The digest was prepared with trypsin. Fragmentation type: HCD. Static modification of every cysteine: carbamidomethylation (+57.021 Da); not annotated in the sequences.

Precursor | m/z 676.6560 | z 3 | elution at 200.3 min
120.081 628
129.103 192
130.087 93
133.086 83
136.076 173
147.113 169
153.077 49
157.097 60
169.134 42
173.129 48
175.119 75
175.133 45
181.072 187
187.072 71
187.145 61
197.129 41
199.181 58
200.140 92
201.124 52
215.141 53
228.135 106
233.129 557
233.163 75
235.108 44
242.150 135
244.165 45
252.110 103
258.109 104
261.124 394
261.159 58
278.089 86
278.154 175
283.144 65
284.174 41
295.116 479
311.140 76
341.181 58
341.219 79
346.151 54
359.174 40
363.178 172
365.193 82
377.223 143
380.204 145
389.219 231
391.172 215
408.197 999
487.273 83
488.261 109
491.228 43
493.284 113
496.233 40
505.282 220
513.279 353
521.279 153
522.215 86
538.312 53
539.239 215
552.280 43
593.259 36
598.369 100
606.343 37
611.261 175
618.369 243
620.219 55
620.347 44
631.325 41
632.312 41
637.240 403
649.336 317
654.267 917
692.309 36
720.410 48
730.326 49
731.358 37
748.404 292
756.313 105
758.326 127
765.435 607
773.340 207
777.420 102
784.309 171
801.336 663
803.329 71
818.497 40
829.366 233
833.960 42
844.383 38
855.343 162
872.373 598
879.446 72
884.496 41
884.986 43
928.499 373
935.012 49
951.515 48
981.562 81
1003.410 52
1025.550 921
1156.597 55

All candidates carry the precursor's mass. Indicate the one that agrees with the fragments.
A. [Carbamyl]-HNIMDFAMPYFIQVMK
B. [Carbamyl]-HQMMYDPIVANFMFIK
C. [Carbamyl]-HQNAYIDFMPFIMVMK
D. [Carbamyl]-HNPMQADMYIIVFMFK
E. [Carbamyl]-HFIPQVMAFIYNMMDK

Candidate A: [Carbamyl]-HNIMDFAMPYFIQVMK. Matched b and y ion counts: 18 for A, 3 for B, 4 for C, 3 for D and 3 for E.

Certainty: confident
Fragment assignments: 120.08 is immonium F, 129.10 is y1-H2O, 130.09 is y1-NH3, 136.08 is immonium Y, 147.11 is y1, 153.08 is a1, 181.07 is b1, 200.14 is internal NI-CO, 228.14 is internal NI, 233.16 is internal FI-CO, 242.15 is internal IQ, 261.12 is y2-NH3, 261.16 is internal FI, 278.09 is b2-NH3, 278.15 is y2, 283.14 is internal YF-CO, 295.12 is b2, 311.14 is internal YF, 341.22 is internal IQV, 359.17 is internal NIM, 377.22 is y3, 380.20 is a3, 389.22 is internal FIQ, 391.17 is b3-NH3, 408.20 is b3, 487.27 is y4-H2O, 505.28 is y4, 513.28 is y8++, 521.28 is internal PYFI, 522.22 is b4-NH3, 539.24 is b4, 552.28 is internal YFIQ, 618.37 is y5, 637.24 is b5-NH3, 649.34 is internal PYFIQ, 654.27 is b5, 748.40 is y6-NH3, 765.44 is y6, 773.34 is a6, 784.31 is b6-NH3, 801.34 is b6, 844.38 is a7, 855.34 is b7-NH3, 872.37 is b7, 928.50 is y7, 1003.41 is b8, 1025.55 is y8, 1156.60 is y9